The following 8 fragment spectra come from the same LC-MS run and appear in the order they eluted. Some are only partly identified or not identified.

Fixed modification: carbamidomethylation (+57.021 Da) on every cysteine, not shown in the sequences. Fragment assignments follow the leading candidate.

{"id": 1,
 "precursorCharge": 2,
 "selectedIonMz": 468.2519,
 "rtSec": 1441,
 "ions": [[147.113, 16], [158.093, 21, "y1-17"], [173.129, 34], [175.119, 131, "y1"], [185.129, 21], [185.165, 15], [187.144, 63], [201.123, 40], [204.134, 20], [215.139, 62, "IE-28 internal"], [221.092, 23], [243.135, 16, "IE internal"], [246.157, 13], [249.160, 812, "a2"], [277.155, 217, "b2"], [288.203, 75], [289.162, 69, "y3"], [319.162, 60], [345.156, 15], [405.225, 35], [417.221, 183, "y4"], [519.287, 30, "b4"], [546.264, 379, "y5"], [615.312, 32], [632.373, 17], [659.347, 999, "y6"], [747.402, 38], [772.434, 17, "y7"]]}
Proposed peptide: YIIEQGGR
Conf.: 99%
PTMs: none
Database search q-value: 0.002
Residues the ladder does not order: none

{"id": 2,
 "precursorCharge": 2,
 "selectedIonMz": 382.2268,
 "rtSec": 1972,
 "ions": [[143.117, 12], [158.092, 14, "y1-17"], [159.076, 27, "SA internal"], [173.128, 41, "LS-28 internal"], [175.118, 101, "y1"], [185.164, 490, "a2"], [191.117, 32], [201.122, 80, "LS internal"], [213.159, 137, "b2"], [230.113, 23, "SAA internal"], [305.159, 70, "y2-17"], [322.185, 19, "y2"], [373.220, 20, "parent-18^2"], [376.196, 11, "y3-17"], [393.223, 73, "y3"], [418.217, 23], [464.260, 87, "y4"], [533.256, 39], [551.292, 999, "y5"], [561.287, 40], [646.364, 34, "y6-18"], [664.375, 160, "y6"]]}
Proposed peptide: VLSAAFR
Conf.: 99%
PTMs: none
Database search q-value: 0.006
Residues the ladder does not order: none

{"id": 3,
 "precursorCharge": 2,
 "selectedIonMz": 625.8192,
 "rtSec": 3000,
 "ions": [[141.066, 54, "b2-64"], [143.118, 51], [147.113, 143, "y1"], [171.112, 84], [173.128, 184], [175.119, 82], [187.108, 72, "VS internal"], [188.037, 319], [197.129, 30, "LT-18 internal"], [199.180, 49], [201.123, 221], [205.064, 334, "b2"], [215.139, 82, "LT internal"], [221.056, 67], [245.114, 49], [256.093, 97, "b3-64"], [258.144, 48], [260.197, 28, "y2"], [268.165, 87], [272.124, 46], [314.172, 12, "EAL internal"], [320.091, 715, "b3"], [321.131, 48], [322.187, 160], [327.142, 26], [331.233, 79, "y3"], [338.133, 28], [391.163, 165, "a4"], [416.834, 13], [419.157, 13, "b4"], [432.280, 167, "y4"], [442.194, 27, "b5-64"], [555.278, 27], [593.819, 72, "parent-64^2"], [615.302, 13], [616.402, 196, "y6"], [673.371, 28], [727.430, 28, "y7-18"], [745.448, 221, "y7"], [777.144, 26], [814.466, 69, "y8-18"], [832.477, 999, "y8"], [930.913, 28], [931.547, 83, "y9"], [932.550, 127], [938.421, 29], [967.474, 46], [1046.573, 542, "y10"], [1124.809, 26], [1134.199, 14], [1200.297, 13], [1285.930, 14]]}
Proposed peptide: GM(ox)DVSEALTALK
Conf.: 99%
PTMs: oxidation on M2
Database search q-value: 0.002
Residues the ladder does not order: G1-M2, A7-L8

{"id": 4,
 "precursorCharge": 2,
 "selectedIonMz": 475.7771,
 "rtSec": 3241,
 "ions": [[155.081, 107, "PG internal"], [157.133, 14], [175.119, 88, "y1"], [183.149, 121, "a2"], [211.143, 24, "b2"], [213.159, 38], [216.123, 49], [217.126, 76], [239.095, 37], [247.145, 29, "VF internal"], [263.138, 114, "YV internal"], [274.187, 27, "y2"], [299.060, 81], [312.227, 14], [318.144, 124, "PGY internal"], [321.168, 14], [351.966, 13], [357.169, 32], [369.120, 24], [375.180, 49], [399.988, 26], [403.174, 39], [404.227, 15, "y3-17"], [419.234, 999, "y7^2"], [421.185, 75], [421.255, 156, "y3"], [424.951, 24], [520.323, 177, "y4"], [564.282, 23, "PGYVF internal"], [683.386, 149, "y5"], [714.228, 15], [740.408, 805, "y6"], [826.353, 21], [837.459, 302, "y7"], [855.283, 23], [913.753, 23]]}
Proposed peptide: IPGYVFVR
Conf.: 99%
PTMs: none
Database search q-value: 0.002
Residues the ladder does not order: none

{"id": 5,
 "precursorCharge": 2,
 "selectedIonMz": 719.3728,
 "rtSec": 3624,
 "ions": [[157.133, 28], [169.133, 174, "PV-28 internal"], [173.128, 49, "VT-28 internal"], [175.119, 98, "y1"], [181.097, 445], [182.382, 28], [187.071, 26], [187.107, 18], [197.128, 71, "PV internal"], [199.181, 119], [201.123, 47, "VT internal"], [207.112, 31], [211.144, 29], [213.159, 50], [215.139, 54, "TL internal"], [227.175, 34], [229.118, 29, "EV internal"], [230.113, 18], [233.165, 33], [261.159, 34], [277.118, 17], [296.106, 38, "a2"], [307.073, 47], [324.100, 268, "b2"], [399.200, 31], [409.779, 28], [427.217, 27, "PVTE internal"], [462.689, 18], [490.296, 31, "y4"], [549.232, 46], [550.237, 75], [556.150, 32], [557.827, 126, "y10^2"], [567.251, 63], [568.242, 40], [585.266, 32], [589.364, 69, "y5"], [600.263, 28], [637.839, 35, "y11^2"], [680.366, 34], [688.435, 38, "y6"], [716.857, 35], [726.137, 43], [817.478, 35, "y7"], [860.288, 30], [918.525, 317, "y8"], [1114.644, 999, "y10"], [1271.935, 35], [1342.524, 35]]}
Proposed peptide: YCPVTEVVTTLR
Conf.: 99%
PTMs: only the fixed ones
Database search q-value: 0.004
Residues the ladder does not order: P3-V4, T9-L11

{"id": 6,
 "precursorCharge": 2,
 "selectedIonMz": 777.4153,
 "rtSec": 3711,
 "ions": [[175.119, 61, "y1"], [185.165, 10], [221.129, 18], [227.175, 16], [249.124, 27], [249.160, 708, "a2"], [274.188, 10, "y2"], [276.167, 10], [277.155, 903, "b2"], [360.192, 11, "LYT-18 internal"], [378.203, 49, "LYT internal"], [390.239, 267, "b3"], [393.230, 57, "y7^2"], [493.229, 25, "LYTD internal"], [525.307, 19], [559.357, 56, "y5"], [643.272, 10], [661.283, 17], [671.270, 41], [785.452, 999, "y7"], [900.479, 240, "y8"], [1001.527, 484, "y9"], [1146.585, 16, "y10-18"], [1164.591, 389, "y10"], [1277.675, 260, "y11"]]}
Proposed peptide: LYLYTDPEATIVR
Conf.: 99%
PTMs: none
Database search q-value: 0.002
Residues the ladder does not order: L1-Y2, P7-E8, A9-I11

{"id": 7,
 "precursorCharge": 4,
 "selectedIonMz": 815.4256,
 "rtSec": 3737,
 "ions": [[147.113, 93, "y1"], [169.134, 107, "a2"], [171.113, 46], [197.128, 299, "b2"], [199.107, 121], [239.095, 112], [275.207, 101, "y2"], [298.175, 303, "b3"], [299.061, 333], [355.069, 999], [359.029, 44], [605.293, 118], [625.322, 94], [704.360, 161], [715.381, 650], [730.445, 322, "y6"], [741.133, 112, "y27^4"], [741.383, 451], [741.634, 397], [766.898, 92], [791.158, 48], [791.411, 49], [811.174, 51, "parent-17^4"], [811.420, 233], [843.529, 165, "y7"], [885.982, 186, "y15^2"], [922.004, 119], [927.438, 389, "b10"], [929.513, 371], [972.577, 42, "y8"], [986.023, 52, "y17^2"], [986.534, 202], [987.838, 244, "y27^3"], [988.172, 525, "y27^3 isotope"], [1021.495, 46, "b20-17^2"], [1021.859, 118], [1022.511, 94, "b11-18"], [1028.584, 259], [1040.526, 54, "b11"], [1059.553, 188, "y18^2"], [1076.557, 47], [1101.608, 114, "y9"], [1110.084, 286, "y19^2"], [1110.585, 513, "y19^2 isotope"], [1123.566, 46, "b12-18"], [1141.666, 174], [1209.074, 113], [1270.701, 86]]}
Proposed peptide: VPTPTGSATDLTFEAPRETSVEEINEIVKK
Conf.: 90%
PTMs: none
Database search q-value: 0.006
Residues the ladder does not order: V1-P2, P4-D10, E14-A15, P16-V21, N25-V28

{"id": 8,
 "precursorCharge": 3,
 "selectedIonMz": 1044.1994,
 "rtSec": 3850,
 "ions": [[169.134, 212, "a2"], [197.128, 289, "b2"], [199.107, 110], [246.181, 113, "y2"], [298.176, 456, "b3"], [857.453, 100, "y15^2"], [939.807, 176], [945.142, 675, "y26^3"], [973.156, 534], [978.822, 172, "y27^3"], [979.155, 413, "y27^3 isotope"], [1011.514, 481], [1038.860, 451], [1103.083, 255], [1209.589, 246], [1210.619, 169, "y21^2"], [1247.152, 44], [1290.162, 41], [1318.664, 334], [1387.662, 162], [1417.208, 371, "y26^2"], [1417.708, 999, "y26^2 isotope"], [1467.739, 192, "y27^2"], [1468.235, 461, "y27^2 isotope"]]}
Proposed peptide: VPTPTGSATDLTFEAPRETSVEEINEIVK
Conf.: 60%

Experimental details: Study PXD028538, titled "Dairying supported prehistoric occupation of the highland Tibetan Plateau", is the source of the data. Paleoproteomic study of ancient dental calculus from 40 individuals at archaeological sites across the interior Tibetan Plateau, spanning the late Neolithic to the Imperial period, to trace the onset of dairy consumption. Individuals were grouped by whether they came from arable or non-arable (high-altitude steppe) regions. Extraction blanks and ancient sheep bone positive controls were processed with each of five extraction batches. Calculus demineralized in EDTA, SP3 protocol (GuHCl, TCEP, CAA, magnetic beads), trypsin digestion, C18 StageTip desalting; nanoACQUITY C18 HSS T3 nanoLC, Q Exactive DDA top-12 HCD, positive mode. Recorded for this sample: extract: SP3 protein extraction, tryptic peptides. Proteins were digested with trypsin. Mass spectrometer used: Q Exactive.